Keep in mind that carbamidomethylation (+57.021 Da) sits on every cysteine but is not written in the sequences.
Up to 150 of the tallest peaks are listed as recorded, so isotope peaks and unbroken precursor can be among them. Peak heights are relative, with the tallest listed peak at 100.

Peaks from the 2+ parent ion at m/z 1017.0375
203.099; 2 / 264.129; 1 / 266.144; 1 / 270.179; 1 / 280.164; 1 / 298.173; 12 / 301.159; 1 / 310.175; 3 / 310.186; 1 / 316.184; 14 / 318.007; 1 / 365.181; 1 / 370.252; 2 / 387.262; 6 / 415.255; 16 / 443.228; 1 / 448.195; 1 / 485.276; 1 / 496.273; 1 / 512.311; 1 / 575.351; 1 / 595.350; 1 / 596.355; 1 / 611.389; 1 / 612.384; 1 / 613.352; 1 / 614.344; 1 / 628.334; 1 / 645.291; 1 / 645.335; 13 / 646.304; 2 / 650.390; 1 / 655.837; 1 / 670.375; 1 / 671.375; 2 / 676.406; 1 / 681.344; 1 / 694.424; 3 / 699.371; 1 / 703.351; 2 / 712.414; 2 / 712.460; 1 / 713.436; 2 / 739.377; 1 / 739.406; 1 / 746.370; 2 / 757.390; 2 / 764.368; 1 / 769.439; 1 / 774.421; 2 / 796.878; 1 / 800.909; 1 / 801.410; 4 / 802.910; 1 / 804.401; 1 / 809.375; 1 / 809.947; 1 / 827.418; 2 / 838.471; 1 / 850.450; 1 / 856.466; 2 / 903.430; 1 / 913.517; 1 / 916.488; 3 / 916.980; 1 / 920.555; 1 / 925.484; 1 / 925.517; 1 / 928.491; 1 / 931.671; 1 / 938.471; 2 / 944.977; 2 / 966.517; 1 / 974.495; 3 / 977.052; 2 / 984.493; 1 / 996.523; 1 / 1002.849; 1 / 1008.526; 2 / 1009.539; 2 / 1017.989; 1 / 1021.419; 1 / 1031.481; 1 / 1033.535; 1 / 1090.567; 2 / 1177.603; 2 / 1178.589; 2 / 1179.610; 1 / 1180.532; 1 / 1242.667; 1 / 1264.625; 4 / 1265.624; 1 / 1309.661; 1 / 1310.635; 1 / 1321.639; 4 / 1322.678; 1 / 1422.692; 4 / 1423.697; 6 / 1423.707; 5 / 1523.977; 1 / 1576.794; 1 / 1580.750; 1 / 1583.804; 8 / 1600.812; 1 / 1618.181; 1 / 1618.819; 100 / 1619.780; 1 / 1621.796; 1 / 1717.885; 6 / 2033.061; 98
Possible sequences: {"TTLVPVTGSSGLQFPTHYK": 0.99}
Modifications: none; Elemental formula: C93H145N23O28; Mass error: -1.2 ppm; Explained intensity: 75%; Residues the ladder does not order: L12-F14, P15-H17, Y18-K19
Peak assignments: 203.099 b2 | 298.173 b3-H2O | 310.175 y2 | 316.184 b3 | 415.255 b4 | 512.311 b5 | 645.335 y5 | 694.424 b7-H2O | 703.351 y13-NH3(2+) | 712.414 b7 | 769.439 b8 | 800.909 y15-H2O(2+) | 801.410 y15-NH3(2+) | 838.471 b9-H2O | 850.450 y16-H2O(2+) | 856.466 b9 | 903.430 y7-NH3 | 925.484 b10-H2O | 966.517 y18(2+) | 1008.526 precursor-NH3(2+) | 1033.535 y8 | 1090.567 y9 | 1177.603 y10 | 1264.625 y11 | 1265.624 y11 M+1 | 1321.639 y12 | 1422.692 y13 | 1423.697 y13 M+1 | 1423.707 y13 M+1 | 1600.812 y15-H2O | 1618.819 y15 | 1717.885 y16 | 2033.061 precursor

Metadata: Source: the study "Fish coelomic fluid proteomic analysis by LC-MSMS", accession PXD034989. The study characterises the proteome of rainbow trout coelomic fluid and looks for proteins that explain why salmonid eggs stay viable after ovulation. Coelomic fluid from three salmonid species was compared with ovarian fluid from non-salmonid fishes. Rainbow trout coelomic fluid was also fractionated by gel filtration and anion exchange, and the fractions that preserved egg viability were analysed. Enzymatic digestion was performed using trypsin. The measurements were made on timsTOF Pro.